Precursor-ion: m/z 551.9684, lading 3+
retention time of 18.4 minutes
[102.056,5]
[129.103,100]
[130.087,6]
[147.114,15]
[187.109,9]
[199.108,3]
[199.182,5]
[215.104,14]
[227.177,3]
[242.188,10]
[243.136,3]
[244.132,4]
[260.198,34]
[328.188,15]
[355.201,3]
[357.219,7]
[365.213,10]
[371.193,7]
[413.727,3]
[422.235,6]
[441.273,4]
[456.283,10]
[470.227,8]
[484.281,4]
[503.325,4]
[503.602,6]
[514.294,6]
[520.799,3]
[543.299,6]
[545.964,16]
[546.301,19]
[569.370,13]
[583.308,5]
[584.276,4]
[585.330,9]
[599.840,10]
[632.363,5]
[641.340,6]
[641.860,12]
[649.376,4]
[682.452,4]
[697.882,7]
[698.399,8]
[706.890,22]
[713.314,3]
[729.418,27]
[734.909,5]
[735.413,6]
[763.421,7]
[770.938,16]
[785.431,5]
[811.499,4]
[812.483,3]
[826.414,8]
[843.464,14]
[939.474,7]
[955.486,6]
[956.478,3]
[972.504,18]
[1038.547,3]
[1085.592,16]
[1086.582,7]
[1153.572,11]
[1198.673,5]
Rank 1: QGWLERVPEAANRK 0.99
Modified residues: none
Molecular formula: C72H116N24O21
Monoisotopic mass: 1652.8747 Da
Intensity explained: 31%
Backbone bonds with an ion: 6 of 13
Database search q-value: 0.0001
Residues whose order the peaks leave open: W3-L4, R6-V7, P8-R13
Explained peaks: 147.114 y1, 785.431 y7, 520.799 y9++, 585.330 y10++, 734.909 y12++, 763.421 y13++, 129.103 y1-H2O, 130.087 y1-NH3, 545.964 p-H2O+++, 102.056 immonium E, 546.301 p-H2O+++ 13C, 735.413 y12++ 13C
Another precursor seems to contribute: IKDVIIENPEKDLK [z=3] - 242.188 b2, 260.198 y2, 456.283 b4, 503.325 y4, 569.370 b5, 632.363 y5, 682.452 b6, 729.418 y6, 811.499 b7, 843.464 y7, 972.504 y8, 1085.592 y9, 1198.673 y10

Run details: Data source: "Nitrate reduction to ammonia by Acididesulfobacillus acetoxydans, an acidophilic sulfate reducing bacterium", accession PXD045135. Species sampled: Acididesulfobacillus acetoxydans. Recorded for this sample: strain: DSM 29876; material: cells; medium: anoxic basal medium with glycerol and yeast extract; time: mid-exponential phase; treatment: sulfate as electron acceptor (20 mM sulfate). The proteins had been digested by trypsin. The fragmentation method was HCD, and the measurements were made on Orbitrap Exploris 480.